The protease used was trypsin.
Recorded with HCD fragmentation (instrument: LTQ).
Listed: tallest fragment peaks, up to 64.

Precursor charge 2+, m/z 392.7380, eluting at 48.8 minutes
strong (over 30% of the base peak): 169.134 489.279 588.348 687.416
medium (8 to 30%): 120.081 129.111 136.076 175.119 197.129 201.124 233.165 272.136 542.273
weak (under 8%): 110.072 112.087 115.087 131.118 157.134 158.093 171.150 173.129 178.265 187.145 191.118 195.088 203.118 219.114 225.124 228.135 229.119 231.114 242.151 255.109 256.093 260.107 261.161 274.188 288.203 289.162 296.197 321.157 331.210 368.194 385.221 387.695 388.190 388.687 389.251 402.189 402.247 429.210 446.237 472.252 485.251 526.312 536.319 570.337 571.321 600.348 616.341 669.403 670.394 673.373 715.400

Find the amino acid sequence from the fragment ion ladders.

A neutral mass of 783.461 Da follows from the precursor at m/z 392.7380 with charge 2+.

Reading from the C-terminal end, the y series starts at water plus a proton (19.018):
y1 175.119: +156.101 = R
y2 289.162: +114.043 = N
y3 402.247: +113.085 = L/I
y4 489.279: +87.032 = S
y5 588.348: +99.069 = V
y6 687.416: +99.068 = V
Taking the last y ion from MH+ leaves 97.05 = P

b series, reading in from the N-terminus, initial value a proton (1.007):
b2 197.129: +196.122 = a gap that could be P + V
b3 296.197: +99.068 = V

Answer: the peptide is PVVSINR, with calculated mass 783.460 Da. The mass differences alone cannot distinguish L from I.

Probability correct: 0.99
Labelled peaks:
112.087	Imm-R-17
158.093	y1-17
169.134	a2
173.129	internal SI-28
175.119	y1
197.129	b2
201.124	internal SI
228.135	internal IN
272.136	y2-17
289.162	y2
296.197	b3
385.221	y3-17
402.247	y3
472.252	y4-17
489.279	y4
570.337	y5-18
571.321	y5-17
588.348	y5
669.403	y6-18
670.394	y6-17
687.416	y6